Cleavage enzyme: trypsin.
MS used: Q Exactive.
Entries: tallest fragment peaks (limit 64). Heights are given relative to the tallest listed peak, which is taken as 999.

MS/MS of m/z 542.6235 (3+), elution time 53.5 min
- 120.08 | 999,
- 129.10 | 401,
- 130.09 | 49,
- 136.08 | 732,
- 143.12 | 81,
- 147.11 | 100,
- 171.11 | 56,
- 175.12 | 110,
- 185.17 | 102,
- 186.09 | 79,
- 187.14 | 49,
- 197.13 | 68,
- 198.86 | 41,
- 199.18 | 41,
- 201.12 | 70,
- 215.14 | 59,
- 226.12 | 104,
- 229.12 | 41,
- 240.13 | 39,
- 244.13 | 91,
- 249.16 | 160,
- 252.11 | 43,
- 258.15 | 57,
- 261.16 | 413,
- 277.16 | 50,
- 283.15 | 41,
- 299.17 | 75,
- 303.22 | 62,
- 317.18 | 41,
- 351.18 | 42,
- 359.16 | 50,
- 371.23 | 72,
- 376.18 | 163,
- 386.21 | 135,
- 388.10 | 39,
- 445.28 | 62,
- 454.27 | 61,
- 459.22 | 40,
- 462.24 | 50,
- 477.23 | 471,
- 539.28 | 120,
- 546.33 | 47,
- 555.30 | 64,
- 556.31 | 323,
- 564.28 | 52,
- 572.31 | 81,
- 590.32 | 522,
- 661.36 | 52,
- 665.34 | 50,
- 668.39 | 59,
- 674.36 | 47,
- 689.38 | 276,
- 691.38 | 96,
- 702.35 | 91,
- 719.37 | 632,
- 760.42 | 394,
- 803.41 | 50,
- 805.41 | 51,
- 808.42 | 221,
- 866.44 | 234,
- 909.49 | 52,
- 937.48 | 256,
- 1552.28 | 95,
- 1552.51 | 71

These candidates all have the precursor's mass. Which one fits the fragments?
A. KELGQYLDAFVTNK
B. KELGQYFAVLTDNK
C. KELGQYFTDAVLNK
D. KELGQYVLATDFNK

B fits best. Matches among the b and y ions: 6 for A, 13 for B, 8 for C and 7 for D.

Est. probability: 99%
Fragment ions: [(120.08, "imm. F"), (129.10, "y1-H2O"), (130.09, "y1-NH3"), (136.08, "imm. Y"), (143.12, "internal LG-CO"), (147.11, "y1"), (171.11, "internal LG"), (186.09, "internal GQ"), (187.14, "internal LT-CO"), (197.13, "internal LT-H2O"), (215.14, "internal LT"), (240.13, "b2-H2O"), (244.13, "y2-NH3"), (258.15, "b2"), (261.16, "y2"), (299.17, "internal LGQ"), (359.16, "y3-NH3"), (371.23, "b3"), (376.18, "y3"), (459.22, "y4-H2O"), (462.24, "internal LGQY"), (477.23, "y4"), (539.28, "b5-NH3"), (556.31, "b5"), (572.31, "y5-H2O"), (590.32, "y5"), (689.38, "y6"), (691.38, "a6"), (702.35, "b6-NH3"), (719.37, "b6"), (760.42, "y7"), (866.44, "b7"), (909.49, "a8"), (937.48, "b8")]